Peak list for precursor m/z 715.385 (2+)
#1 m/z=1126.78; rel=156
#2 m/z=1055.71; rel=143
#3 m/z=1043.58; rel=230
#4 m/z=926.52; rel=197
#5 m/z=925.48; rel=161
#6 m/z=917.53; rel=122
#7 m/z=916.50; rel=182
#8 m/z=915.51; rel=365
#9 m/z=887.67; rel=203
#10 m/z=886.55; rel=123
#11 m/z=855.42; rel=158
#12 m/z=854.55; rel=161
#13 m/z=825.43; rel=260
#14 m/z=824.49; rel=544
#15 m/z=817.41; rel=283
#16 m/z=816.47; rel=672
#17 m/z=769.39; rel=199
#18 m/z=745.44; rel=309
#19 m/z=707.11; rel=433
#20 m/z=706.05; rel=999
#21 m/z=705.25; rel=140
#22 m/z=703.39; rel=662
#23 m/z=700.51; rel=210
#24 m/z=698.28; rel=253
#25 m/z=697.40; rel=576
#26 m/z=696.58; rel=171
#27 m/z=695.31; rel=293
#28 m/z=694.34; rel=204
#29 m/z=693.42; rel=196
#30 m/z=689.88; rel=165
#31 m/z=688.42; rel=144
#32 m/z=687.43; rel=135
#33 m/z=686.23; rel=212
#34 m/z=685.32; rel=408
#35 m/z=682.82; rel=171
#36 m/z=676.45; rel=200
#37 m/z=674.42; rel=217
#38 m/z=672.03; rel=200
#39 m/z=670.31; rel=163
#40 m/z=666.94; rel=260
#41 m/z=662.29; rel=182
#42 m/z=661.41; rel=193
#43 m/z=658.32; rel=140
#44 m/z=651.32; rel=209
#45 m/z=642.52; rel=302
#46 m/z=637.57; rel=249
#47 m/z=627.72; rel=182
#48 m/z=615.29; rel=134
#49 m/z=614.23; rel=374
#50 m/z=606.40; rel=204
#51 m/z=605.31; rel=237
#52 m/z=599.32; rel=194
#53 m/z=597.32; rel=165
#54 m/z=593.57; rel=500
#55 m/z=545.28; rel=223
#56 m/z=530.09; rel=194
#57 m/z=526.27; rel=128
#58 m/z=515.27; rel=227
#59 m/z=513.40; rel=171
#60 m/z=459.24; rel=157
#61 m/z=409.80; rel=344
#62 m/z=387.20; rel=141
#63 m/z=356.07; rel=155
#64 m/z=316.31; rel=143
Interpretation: PFAAQVAAENAGRK (prob. 99%)
Modifications: none; Chemical formula: C62H100N20O19; Calculated mass: 1428.7474 Da; Share of listed intensity explained: 40%; Protein's organism: Acidithiobacillus caldus; Observed mass: 1428.755 Da; Cleavage: one end was not made by the enzyme; Order not fixed by the main ion series: N10-R13
Matched peaks:
#1 m/z=1126.78; rel=156; label=?
#2 m/z=1055.71; rel=143; label=?
#3 m/z=1043.58; rel=230; label=y(10)
#4 m/z=926.52; rel=197; label=?
#5 m/z=925.48; rel=161; label=?
#6 m/z=917.53; rel=122; label=?
#7 m/z=916.50; rel=182; label=y(9) 13C
#8 m/z=915.51; rel=365; label=y(9)
#9 m/z=887.67; rel=203; label=?
#10 m/z=886.55; rel=123; label=?
#11 m/z=855.42; rel=158; label=?
#12 m/z=854.55; rel=161; label=?
#13 m/z=825.43; rel=260; label=?
#14 m/z=824.49; rel=544; label=?
#15 m/z=817.41; rel=283; label=y(8) 13C
#16 m/z=816.47; rel=672; label=y(8)
#17 m/z=769.39; rel=199; label=?
#18 m/z=745.44; rel=309; label=y(7)
#19 m/z=707.11; rel=433; label=?
#20 m/z=706.05; rel=999; label=p-H2O^2+
#21 m/z=705.25; rel=140; label=?
#22 m/z=703.39; rel=662; label=?
#23 m/z=700.51; rel=210; label=?
#24 m/z=698.28; rel=253; label=?
#25 m/z=697.40; rel=576; label=?
#26 m/z=696.58; rel=171; label=?
#27 m/z=695.31; rel=293; label=?
#28 m/z=694.34; rel=204; label=?
#29 m/z=693.42; rel=196; label=?
#30 m/z=689.88; rel=165; label=?
#31 m/z=688.42; rel=144; label=?
#32 m/z=687.43; rel=135; label=?
#33 m/z=686.23; rel=212; label=b(7) 13C
#34 m/z=685.32; rel=408; label=b(7)
#35 m/z=682.82; rel=171; label=?
#36 m/z=676.45; rel=200; label=?
#37 m/z=674.42; rel=217; label=y(6)
#38 m/z=672.03; rel=200; label=?
#39 m/z=670.31; rel=163; label=?
#40 m/z=666.94; rel=260; label=y(13)^2+
#41 m/z=662.29; rel=182; label=?
#42 m/z=661.41; rel=193; label=?
#43 m/z=658.32; rel=140; label=?
#44 m/z=651.32; rel=209; label=?
#45 m/z=642.52; rel=302; label=b(13)^2+
#46 m/z=637.57; rel=249; label=?
#47 m/z=627.72; rel=182; label=?
#48 m/z=615.29; rel=134; label=b(6) 13C
#49 m/z=614.23; rel=374; label=b(6)
#50 m/z=606.40; rel=204; label=?
#51 m/z=605.31; rel=237; label=?
#52 m/z=599.32; rel=194; label=?
#53 m/z=597.32; rel=165; label=b(6)-NH3
#54 m/z=593.57; rel=500; label=y(12)^2+
#55 m/z=545.28; rel=223; label=y(5)
#56 m/z=530.09; rel=194; label=?
#57 m/z=526.27; rel=128; label=?
#58 m/z=515.27; rel=227; label=b(5)
#59 m/z=513.40; rel=171; label=?
#60 m/z=459.24; rel=157; label=?
#61 m/z=409.80; rel=344; label=?
#62 m/z=387.20; rel=141; label=b(4)
#63 m/z=356.07; rel=155; label=?
#64 m/z=316.31; rel=143; label=b(3)

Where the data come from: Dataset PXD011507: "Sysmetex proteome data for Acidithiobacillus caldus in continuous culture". In terms of species, the sample is from Acidithiobacillus caldus. Reference proteome of the acidophilic sulfur-oxidising bacterium Acidithiobacillus caldus grown axenically in continuous culture, part of a biomining project studying planktonic and biofilm cells of single and mixed acidophile cultures on chalcopyrite. Experimental condition: strain: DSM 8584; genome: GCF_000175575.2; setting: axenic continuous culture, 38 °C; medium: Mackintosh basal salt medium with 5 mM potassium tetrathionate, pH 2.0. Proteins were subjected to digestion with trypsin. Note that the data were acquired on LTQ Orbitrap Elite with CID fragmentation. Expect fragment mass errors of up to 0.5 m/z.